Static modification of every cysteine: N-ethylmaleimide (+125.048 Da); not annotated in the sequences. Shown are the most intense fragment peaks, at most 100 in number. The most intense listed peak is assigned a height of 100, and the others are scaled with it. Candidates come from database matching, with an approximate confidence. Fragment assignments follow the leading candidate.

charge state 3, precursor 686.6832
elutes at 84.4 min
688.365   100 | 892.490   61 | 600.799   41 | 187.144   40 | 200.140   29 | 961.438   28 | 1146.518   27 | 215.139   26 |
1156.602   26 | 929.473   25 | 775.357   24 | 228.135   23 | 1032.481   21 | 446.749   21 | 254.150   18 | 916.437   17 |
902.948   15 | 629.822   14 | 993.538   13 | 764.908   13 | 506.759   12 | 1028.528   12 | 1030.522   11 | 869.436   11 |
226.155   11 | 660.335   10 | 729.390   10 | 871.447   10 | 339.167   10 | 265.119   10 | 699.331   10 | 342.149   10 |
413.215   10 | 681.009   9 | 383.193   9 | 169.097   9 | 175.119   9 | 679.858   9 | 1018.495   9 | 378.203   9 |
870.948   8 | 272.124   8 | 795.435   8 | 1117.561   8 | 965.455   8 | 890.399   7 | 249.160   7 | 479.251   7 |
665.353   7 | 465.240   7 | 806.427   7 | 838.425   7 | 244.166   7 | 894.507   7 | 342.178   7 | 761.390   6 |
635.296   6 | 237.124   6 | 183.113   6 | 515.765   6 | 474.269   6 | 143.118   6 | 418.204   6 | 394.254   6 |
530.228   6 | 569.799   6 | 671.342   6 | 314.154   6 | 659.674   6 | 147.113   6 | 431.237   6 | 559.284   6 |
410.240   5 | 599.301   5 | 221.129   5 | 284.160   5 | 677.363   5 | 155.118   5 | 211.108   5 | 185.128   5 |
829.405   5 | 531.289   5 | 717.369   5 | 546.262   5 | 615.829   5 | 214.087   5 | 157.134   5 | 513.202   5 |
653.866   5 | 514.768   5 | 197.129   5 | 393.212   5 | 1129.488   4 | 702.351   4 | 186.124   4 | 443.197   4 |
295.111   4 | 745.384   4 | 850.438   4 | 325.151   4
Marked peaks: 175.119: y(1) +R, 431.237: y(3) +QQ, 546.262: y(4) +D, 761.390: y(6) +SK, 1018.495: y(8) +EQ, 1117.561: y(9) +V, 559.284: y(9)^2, 615.829: y(10)^2 +I, 679.858: y(11)^2 +Q, 729.390: y(12)^2 +V, 764.908: y(13)^2 +A, 838.425: y(14)^2 +M[+15.9949], 902.948: y(15)^2 +E, 254.150: b(2) +[+26.0157]-IN, 383.193: b(3) +E, 530.228: b(4) +M[+15.9949], 265.119: y(4)-17^2, 871.447: y(7)-18, 671.342: y(11)-17^2, 806.427: y(14)-64^2, 870.948: y(15)-64^2, 237.124: b(2)-17, 513.202: b(4)-17, 869.436: b(15)-18^2, 226.155: a(2), 665.353: p-64^3, 681.009: p-17^3
Hits:
1. [+26.0157]-INEM[+15.9949]AVQIVEQSKDQQR (moderate)

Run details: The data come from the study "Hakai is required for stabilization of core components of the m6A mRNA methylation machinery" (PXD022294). Origin (species): Drosophila melanogaster. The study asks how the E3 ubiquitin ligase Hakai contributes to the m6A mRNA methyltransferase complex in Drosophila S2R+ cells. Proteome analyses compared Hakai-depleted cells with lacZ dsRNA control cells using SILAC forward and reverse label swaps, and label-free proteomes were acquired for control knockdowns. The protease used was trypsin. Recorded with HCD fragmentation (instrument: Q Exactive Plus).